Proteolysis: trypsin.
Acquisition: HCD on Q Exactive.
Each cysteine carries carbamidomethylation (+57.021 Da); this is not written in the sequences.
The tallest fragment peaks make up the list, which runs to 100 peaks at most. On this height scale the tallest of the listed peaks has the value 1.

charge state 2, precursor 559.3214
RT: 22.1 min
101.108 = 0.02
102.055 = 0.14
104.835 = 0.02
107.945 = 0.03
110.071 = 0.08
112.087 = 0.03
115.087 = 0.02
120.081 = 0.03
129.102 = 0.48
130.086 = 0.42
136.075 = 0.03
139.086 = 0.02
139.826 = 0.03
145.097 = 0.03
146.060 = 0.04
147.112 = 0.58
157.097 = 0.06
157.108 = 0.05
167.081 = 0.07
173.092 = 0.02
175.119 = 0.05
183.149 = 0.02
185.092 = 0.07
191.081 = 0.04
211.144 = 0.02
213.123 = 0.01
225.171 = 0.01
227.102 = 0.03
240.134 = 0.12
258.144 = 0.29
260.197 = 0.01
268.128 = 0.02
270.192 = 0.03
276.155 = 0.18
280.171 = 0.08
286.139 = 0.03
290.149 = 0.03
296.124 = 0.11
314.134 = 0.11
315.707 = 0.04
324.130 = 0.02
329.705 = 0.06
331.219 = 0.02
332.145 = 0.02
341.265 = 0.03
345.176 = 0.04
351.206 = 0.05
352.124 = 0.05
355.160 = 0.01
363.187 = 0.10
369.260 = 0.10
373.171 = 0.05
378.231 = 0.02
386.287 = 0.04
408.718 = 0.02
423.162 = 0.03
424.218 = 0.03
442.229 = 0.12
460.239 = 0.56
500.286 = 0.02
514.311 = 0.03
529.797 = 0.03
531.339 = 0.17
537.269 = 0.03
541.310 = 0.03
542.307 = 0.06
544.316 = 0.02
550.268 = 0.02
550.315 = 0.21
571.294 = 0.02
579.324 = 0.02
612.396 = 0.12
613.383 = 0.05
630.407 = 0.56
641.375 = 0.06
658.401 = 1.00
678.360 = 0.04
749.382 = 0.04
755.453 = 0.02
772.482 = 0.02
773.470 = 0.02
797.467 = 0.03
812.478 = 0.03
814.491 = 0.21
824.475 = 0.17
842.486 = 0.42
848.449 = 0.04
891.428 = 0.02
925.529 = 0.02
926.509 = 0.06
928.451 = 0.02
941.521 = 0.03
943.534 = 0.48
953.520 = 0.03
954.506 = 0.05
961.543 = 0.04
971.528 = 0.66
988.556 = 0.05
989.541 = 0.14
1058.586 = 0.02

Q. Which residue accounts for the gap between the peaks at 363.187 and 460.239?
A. Difference 97.052, in line with proline (P) (residue mass 97.053).

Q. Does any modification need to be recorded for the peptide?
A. Reportable modification: yes; oxidation to kynurenine on W4.

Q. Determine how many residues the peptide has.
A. The peptide has 9 residues.

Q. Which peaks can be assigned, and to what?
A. y1 (147.112) | y2 (276.155) | y3 (363.187) | y4 (460.239) | y6 (749.382) | y7 (848.449) | b2 (270.192) | b3 (369.260) | b4 2+ (280.171) | b5 (658.401) | b5 2+ (329.705) | b6 (755.453) | b6 2+ (378.231) | b7 (842.486) | b8 (971.528) | y1-H2O (129.102) | y1-NH3 (130.086) | y2-H2O (258.144) | y3-H2O (345.176) | y4-H2O (442.229) | b4-NH3 (542.307) | b5-NH3 (641.375) | b7-H2O (824.475) | b8-H2O (953.520) | b8-NH3 (954.506) | a3 (341.265) | a5 (630.407) | a7 (814.491) | a8 (943.534) | precursor-H2O 2+ (550.315) | internal PS-CO (157.097) | internal PS-H2O (167.081) | internal PS (185.092) | internal VW[Trp->Kynurenin] (290.149) | internal PSE-H2O (296.124) | internal PSE (314.134) | imm(K) (101.108) | imm(E) (102.055) | imm(R-NH3) (112.087)

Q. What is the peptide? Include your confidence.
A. RLVW[Trp->Kynurenin]VPSEK - 90%

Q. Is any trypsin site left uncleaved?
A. The chain stayed uncut after R1, which makes 1.

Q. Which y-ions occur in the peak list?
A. y1, y2, y3, y4, y6 and y7.

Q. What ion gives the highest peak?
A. The peak at m/z 658.401 comes from b5, that is, the first 5 residues (RLVWV), charge 1+.

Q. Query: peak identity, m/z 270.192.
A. Identity of m/z 270.192: b2 - the first 2 residues (RL), charge 1+.